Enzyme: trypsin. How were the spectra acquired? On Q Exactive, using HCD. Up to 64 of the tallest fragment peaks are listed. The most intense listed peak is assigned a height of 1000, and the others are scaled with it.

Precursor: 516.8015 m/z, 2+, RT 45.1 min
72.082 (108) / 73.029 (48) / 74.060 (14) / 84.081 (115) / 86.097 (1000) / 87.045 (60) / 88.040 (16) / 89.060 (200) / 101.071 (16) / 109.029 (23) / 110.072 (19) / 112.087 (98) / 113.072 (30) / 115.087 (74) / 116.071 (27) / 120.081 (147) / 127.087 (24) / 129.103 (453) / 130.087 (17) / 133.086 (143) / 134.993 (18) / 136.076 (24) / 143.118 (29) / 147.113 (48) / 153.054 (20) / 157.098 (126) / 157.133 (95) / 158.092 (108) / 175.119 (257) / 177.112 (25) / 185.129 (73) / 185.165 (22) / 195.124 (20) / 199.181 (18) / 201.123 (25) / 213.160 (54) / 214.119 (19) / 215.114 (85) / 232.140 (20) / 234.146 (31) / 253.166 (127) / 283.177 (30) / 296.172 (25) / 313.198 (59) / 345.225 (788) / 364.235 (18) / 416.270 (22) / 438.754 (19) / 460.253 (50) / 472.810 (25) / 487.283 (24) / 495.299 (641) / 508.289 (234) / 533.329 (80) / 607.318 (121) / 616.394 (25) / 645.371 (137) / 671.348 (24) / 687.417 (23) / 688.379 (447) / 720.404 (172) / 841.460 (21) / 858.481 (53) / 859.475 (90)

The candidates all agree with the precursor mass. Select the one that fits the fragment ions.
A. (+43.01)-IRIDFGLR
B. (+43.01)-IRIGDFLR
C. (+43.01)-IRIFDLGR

Candidate C, (+43.01)-IRIFDLGR. Ion types: b and y; matched: 9 for A, 7 for B and 11 for C.

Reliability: 90%
Annotation:
86.097,imm L/I
345.225,y3
129.103,a1
688.379,b5
175.119,y1
508.289,precursor-NH3++
720.404,y6
120.081,imm F
157.098,b1
607.318,y5
158.092,y1-NH3
112.087,imm R-NH3
859.475,y7-NH3
215.114,y2-NH3
313.198,b2
858.481,b7
460.253,y4
296.172,b2-NH3
671.348,b5-NH3
841.460,b7-NH3
232.140,y2
438.754,y7++
88.040,imm D